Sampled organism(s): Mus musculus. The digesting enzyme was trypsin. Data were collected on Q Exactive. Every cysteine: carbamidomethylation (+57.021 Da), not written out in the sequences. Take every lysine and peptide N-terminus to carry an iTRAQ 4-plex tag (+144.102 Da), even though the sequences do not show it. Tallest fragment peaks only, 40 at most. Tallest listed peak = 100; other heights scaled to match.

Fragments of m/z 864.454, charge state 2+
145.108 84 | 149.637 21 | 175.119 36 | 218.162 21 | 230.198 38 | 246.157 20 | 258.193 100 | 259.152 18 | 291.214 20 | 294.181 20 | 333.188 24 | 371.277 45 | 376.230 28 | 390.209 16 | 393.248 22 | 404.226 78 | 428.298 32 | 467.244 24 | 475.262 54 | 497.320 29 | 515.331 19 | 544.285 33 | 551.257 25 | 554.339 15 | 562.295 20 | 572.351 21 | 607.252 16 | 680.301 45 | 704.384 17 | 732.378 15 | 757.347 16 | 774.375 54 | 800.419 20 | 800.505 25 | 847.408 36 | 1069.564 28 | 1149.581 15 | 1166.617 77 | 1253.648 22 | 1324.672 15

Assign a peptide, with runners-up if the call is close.
  TSAASPPVVPSAEQSR: very high

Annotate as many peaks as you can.
whole tag	145.108
b3	404.226
y11	1166.617
b4	475.262
y7	774.375
y1	175.119
b5-H2O	544.285
a3	376.230
y10	1069.564
b2	333.188
y12	1253.648
internal-PPVV	393.248
a1	218.162
internal-PPV	294.181
b5	562.295
b1	246.157
y3	390.209
y7-NH3	757.347
y11-NH3	1149.581

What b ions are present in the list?
b1, b2, b3, b4 and b5.

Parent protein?
Protein phosphatase 1, regulatory (inhibitor) subunit 2, pseudogene 5 (Ppp1r2-ps5, A0ABA7IW32), residues 128 to 143 (not unique: other genes encoding it, 1).

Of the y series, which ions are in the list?
y1, y3, y7, y10, y11 and y12.